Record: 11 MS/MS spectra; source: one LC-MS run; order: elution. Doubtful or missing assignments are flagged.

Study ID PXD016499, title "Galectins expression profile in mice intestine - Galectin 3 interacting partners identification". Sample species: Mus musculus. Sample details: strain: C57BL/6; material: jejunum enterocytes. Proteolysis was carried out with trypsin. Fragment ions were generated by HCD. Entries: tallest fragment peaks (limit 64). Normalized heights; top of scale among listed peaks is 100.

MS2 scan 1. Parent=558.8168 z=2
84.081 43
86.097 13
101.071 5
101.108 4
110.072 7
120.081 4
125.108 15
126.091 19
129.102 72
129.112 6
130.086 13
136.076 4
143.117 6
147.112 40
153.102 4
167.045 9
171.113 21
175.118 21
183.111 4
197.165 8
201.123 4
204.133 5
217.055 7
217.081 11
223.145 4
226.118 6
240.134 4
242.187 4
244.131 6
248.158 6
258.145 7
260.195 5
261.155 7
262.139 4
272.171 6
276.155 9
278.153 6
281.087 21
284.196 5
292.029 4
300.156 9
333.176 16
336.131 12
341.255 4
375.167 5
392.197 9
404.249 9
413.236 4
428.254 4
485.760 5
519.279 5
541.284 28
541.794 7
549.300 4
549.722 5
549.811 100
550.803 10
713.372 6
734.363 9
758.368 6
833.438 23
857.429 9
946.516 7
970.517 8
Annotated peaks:
mz,ion
147.112,y(1)
276.155,y(2)
404.249,y(3)
519.279,y(4)
734.363,y(6)
833.438,y(7)
946.516,y(8)
171.113,b(1)
284.196,b(2)
713.372,b(6)
970.517,b(8)
485.760,b(8)²⁺
129.102,y(1)-H2O
130.086,y(1)-NH3
258.145,y(2)-H2O
143.117,a(1)
549.811,precursor-H2O²⁺
84.081,K-NH3 immonium
86.097,L/I immonium
101.108,K immonium
Rank 1: (ac)-KLVNTDKEK
Conf.: fairly confident, 85%
Other possibilities: something unlisted [doubtful, 15%]

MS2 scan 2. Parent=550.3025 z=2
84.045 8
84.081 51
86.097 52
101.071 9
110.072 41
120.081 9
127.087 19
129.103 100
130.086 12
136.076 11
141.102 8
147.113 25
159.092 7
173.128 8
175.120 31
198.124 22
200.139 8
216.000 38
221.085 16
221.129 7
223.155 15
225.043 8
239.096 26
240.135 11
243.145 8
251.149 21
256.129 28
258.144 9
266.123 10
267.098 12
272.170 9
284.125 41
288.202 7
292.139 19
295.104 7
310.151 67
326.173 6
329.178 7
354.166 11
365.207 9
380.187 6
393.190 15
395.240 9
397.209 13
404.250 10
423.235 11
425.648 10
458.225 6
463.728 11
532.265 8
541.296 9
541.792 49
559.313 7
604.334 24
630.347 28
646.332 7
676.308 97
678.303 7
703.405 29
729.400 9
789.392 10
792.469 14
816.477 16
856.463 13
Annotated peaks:
mz,ion
147.113,y(1)
404.250,y(3)
604.334,y(5)
703.405,y(6)
816.477,y(7)
284.125,b(2)
397.209,b(3)
129.103,y(1)-H2O
130.086,y(1)-NH3
258.144,y(2)-H2O
267.098,b(2)-NH3
380.187,b(3)-NH3
127.087,a(1)
256.129,a(2)
541.296,precursor-H2O²⁺
541.792,precursor-NH3²⁺
458.225,int. AEKE
84.045,E-H2O immonium
84.081,K-NH3 immonium
86.097,L/I immonium
101.071,Q immonium
Rank 1: (+26)-QEIVAEKEK
Conf.: leaning, 80%
Other possibilities: something unlisted [doubtful, 20%]

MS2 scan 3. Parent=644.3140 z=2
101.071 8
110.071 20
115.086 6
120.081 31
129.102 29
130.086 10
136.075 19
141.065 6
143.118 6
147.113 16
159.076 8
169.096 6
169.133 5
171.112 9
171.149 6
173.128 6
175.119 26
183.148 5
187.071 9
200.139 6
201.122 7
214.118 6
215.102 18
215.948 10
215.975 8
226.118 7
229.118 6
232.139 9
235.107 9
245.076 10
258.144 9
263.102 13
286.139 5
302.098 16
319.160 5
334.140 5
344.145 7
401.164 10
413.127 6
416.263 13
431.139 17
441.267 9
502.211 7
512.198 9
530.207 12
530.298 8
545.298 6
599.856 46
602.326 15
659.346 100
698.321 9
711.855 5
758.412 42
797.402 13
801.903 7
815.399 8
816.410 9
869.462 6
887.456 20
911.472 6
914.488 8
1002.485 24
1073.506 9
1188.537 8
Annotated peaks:
mz,ion
175.119,y(1)
232.139,y(2)
416.263,y(4)
545.298,y(5)
602.326,y(6)
659.346,y(7)
758.412,y(8)
887.456,y(9)
1002.485,y(10)
1073.506,y(11)
1188.537,y(12)
215.102,b(2)
286.139,b(3)
401.164,b(4)
530.207,b(5)
512.198,b(5)-H2O
258.144,a(3)
502.211,a(5)
143.118,int. LG-CO
159.076,int. N(deam)A-CO
171.112,int. LG
187.071,int. N(deam)A
201.122,int. EV-CO
214.118,int. VGG
229.118,int. EV
245.076,int. DE
302.098,int. N(deam)AD
344.145,int. DEV
431.139,int. N(deam)ADE
Rank 1: VN(deam)ADEVGGEALGR
Conf.: confident, 99%

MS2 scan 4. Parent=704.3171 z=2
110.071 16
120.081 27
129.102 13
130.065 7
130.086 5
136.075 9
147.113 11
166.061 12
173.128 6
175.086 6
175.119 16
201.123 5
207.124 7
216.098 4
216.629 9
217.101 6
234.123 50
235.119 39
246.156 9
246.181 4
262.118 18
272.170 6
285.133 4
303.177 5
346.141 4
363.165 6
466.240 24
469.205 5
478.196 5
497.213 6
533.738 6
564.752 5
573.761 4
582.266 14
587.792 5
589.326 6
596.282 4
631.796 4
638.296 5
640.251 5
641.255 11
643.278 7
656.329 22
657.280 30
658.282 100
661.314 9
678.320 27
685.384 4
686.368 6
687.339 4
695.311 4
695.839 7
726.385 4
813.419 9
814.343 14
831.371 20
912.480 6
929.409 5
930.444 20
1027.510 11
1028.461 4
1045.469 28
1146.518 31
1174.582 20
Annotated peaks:
mz,ion
175.119,y(1)
246.156,y(2)
303.177,y(3)
466.240,y(4)
678.320,y(6)
831.371,y(7)
930.444,y(8)
1045.469,y(9)
1146.518,y(10)
573.761,y(10)²⁺
262.118,b(2)
363.165,b(3)
478.196,b(4)
814.343,y(7)-NH3
564.752,y(10)-H2O²⁺
638.296,y(11)-H2O²⁺
346.141,b(3)-NH3
234.123,a(2)
695.311,precursor-H2O²⁺
469.205,int. TDVH(ox)
110.071,H immonium
120.081,F immonium
136.075,Y immonium
Rank 1: NFTDVH(ox)PDYGAR
Conf.: leaning, 75%
Other possibilities: something unlisted [doubtful, 25%]

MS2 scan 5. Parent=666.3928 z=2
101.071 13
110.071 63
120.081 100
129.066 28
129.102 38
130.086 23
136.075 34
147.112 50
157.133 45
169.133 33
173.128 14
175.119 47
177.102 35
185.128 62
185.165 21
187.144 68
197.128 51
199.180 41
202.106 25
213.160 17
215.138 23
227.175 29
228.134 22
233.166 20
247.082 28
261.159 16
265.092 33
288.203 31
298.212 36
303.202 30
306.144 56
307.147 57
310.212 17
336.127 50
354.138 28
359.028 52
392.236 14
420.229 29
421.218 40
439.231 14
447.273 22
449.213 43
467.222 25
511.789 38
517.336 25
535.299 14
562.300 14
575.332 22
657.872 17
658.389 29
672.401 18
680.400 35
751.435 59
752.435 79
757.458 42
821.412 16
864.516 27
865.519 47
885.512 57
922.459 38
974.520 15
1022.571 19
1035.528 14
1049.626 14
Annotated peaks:
mz,ion
175.119,y(1)
288.203,y(2)
658.389,y(5)
757.458,y(6)
885.512,y(7)
1022.571,y(8)
511.789,y(8)²⁺
197.128,b(2)
310.212,b(3)
447.273,b(4)
575.332,b(5)
169.133,a(2)
657.872,precursor-NH3²⁺
101.071,Q immonium
110.071,H immonium
Rank 1: (+26)-LGLHQVLQELR
Conf.: fairly confident, 85%
Other possibilities: something unlisted [doubtful, 15%]

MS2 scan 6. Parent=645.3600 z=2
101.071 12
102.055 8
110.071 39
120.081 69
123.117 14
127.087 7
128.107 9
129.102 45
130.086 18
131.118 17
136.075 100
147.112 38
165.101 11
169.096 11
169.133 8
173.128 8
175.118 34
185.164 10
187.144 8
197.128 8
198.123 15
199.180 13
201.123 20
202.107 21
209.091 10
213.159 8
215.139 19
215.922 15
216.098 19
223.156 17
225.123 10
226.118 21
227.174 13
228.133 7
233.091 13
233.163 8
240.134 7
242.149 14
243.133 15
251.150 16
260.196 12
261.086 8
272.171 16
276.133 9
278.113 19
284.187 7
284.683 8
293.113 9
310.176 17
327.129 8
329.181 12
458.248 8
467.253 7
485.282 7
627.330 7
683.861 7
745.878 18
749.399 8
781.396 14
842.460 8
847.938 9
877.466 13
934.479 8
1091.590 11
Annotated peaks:
mz,ion
147.112,y(1)
310.176,y(2)
226.118,b(2)
467.253,b(4)
129.102,y(1)-H2O
130.086,y(1)-NH3
934.479,y(8)-NH3
209.091,b(2)-NH3
127.087,a(1)
198.123,a(2)
101.071,Q immonium
136.075,Y immonium
Rank 1: (+26)-QALQDTLALYK
Conf.: tentative, 40%
Other possibilities: something unlisted [tentative, 60%]

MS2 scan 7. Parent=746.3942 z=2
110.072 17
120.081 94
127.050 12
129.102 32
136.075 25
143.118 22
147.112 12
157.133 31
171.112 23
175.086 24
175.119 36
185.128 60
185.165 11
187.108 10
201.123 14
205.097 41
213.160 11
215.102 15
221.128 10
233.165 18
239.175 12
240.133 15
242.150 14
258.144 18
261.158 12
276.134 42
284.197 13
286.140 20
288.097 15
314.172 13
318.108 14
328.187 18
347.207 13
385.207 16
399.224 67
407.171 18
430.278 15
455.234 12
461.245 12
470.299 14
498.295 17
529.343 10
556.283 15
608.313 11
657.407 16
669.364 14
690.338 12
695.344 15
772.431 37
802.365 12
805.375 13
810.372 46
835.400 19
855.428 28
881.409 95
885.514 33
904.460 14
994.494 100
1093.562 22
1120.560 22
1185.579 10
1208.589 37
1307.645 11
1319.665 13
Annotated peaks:
mz,ion
175.119,y(1)
461.245,y(4)
608.313,y(5)
695.344,y(6)
810.372,y(7)
881.409,y(8)
994.494,y(9)
1093.562,y(10)
1208.589,y(11)
1307.645,y(12)
185.128,b(2)
284.197,b(3)
399.224,b(4)
498.295,b(5)
157.133,a(2)
470.299,a(5)
143.118,int. AV-CO
171.112,int. AV
185.165,int. VI-CO
187.108,int. VD-CO
205.097,int. FG
213.160,int. VI
215.102,int. VD
286.140,int. AVD
314.172,int. VDV
328.187,int. DVI
385.207,int. AVDV
120.081,F immonium
Rank 1: LAVDVIAS(fo)SFGQTR
Conf.: fairly confident, 85%
Other possibilities: something unlisted [doubtful, 15%]

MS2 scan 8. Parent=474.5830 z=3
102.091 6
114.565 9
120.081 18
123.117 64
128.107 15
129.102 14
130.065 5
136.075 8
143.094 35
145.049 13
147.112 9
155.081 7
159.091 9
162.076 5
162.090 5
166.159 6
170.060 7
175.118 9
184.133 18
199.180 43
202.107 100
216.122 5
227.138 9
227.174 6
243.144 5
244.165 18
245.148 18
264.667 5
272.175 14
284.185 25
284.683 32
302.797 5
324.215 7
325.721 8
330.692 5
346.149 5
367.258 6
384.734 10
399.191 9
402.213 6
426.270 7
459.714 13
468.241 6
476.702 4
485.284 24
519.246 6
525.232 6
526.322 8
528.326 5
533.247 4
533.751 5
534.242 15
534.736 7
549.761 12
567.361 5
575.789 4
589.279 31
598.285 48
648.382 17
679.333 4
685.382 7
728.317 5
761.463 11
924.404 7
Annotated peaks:
mz,ion
147.112,y(1)
244.165,y(2)
549.761,y(10)²⁺
598.285,y(11)²⁺
399.191,y(11)³⁺
227.174,b(2)
129.102,y(1)-H2O
227.138,y(2)-NH3
924.404,y(8)-H2O
589.279,y(11)-H2O²⁺
199.180,a(2)
120.081,F immonium
Rank 1: IIPGVVDGEFLPK and a calcium ion in place of two protons (+37.947 Da), position not fixed by the fragments
Conf.: tentative, 40%
Other possibilities: something unlisted [tentative, 60%]

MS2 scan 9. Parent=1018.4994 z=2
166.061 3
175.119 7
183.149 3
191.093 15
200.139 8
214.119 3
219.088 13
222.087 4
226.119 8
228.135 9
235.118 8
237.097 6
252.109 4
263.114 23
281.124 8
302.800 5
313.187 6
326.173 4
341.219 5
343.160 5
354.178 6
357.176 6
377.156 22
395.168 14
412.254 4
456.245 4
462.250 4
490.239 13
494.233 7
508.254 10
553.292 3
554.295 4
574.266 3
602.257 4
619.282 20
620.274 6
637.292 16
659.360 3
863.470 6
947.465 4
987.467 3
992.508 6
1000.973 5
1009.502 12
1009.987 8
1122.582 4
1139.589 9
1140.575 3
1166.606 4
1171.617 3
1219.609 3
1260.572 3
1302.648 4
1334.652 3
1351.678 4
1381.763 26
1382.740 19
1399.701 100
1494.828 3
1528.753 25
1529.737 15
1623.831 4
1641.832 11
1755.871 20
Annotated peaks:
mz,ion
175.119,y(1)
863.470,y(7)
992.508,y(8)
1139.589,y(9)
1302.648,y(10)
1399.701,y(11)
1528.753,y(12)
1641.832,y(13)
1755.871,y(14)
281.124,b(2)
395.168,b(3)
508.254,b(4)
637.292,b(5)
1260.572,b(10)
1623.831,y(13)-H2O
263.114,b(2)-H2O
377.156,b(3)-H2O
490.239,b(4)-H2O
619.282,b(5)-H2O
620.274,b(5)-NH3
1009.502,precursor-H2O²⁺
1009.987,precursor-NH3²⁺
200.139,int. NL-CO
228.135,int. NL
252.109,int. HN
357.176,int. NLE
494.233,int. HNLE
Rank 1: (ac)-THNLEPYFESFINNLR
Conf.: fairly confident, 90%

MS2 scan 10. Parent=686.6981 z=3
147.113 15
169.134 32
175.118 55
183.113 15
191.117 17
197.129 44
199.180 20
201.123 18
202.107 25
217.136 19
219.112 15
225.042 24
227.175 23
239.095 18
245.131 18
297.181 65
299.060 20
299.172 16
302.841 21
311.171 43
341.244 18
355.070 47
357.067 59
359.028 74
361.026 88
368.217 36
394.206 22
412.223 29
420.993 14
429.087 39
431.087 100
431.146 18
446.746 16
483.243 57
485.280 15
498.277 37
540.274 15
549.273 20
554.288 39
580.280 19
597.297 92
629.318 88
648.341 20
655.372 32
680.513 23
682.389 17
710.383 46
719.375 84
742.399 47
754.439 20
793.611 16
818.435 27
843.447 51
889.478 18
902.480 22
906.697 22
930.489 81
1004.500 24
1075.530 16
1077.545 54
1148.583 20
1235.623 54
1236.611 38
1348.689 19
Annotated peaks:
mz,ion
175.118,y(1)
498.277,y(4)
629.318,y(5)
742.399,y(6)
843.447,y(7)
930.489,y(8)
1077.545,y(9)
1148.583,y(10)
1235.623,y(11)
1348.689,y(12)
197.129,b(2)
311.171,b(3)
412.223,b(4)
540.274,b(5)
597.297,b(6)
710.383,b(7)
394.206,b(4)-H2O
580.280,b(6)-NH3
169.134,a(2)
682.389,a(7)
299.172,int. QGI
Rank 1: (+26)-LGNTQGIISAFSTIMSVHR
Conf.: fairly confident, 90%

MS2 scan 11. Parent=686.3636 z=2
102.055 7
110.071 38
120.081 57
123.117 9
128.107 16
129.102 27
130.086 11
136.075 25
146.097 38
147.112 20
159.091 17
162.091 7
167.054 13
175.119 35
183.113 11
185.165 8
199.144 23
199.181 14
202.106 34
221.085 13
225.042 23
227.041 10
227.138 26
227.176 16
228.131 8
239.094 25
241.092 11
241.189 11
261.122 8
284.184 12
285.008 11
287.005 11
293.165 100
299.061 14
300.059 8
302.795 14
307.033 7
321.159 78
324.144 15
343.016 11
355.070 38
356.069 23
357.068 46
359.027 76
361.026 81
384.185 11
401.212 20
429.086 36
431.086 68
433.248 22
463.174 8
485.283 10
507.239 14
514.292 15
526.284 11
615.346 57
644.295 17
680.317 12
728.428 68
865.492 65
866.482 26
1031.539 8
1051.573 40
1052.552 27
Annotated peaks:
mz,ion
175.119,y(1)
401.212,y(3)
514.292,y(4)
615.346,y(5)
728.428,y(6)
865.492,y(7)
433.248,y(7)²⁺
1051.573,y(8)
526.284,y(8)²⁺
321.159,b(2)
507.239,b(3)
644.295,b(4)
384.185,y(3)-NH3
146.097,a(1)
293.165,a(2)
324.144,int. WH
102.055,E immonium
110.071,H immonium
120.081,F immonium
159.091,W immonium
Rank 1: (+26)-FFWHLTLPER
Conf.: fairly confident, 85%
Other possibilities: something unlisted [doubtful, 15%]